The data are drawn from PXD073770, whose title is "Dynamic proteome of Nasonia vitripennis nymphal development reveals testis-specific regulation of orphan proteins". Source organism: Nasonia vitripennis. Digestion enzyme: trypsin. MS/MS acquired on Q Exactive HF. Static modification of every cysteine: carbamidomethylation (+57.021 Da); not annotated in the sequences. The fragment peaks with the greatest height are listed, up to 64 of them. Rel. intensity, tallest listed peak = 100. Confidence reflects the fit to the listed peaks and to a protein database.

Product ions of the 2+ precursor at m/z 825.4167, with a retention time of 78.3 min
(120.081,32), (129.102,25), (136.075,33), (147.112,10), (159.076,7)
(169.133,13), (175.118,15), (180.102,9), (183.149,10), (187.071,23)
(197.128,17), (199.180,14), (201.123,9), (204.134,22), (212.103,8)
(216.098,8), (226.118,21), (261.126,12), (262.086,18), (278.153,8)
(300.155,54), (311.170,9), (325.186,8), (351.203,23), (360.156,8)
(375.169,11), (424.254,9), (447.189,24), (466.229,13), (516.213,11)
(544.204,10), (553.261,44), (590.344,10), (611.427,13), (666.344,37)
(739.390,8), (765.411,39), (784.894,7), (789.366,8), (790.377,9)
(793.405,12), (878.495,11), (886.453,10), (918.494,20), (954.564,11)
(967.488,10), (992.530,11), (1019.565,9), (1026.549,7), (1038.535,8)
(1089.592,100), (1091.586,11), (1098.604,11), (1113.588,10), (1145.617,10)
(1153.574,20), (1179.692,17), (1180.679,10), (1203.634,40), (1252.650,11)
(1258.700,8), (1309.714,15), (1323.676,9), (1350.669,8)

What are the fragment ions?
147.112: y1 +K
204.134: y2 +G
351.203: y3 +F
466.229: y4 +D
553.261: y5 +S
666.344: y6 +I
765.411: y7 +V
878.495: y8 +I
992.530: y9 +N
1089.592: y10 +P
1203.634: y11 +N
1350.669: y12 +M[Oxidation]
187.071: b2 +DA
300.155: b3 +L
447.189: b4 +M[Oxidation]
129.102: y1-H2O
544.204: b5-NH3
159.076: a2
201.123: int(IS)
212.103: int(NP)
261.126: int(LM[Oxidation])
262.086: int(M[Oxidation]N)
325.186: int(PNI)
375.169: int(LM[Oxidation]N)
424.254: int(PNIV)
120.081: immonium F

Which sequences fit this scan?
DALM[Oxidation]NPNIVISDFGK, probability 99%

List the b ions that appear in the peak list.
b2, b3 and b4.